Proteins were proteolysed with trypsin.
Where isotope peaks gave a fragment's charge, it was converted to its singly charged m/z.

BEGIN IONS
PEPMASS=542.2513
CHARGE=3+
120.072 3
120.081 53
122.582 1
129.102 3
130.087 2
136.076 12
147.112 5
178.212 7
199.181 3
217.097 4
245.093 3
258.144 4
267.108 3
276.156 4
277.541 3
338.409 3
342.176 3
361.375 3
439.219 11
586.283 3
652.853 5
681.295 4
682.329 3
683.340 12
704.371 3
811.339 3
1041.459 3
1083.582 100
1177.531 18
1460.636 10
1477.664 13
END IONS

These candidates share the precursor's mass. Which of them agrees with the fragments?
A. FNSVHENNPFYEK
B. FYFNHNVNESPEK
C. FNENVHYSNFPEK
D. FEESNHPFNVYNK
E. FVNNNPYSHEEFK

A: FNSVHENNPFYEK. Compare the matched b and y ions: 9 for A, 3 for B, 4 for C, 2 for D and 2 for E.

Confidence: confident
Peak assignments: 120.081 (immonium F); 129.102 (y1-H2O); 130.087 (y1-NH3); 136.076 (immonium Y); 147.112 (y1); 245.093 (b2-NH3); 258.144 (y2-H2O); 267.108 (int. HE); 276.156 (y2); 342.176 (y5++); 439.219 (y3); 586.283 (y4); 682.329 (y11++); 683.340 (y5); 811.339 (b7-NH3); 1177.531 (y9); 1460.636 (b12-H2O); 1477.664 (y12)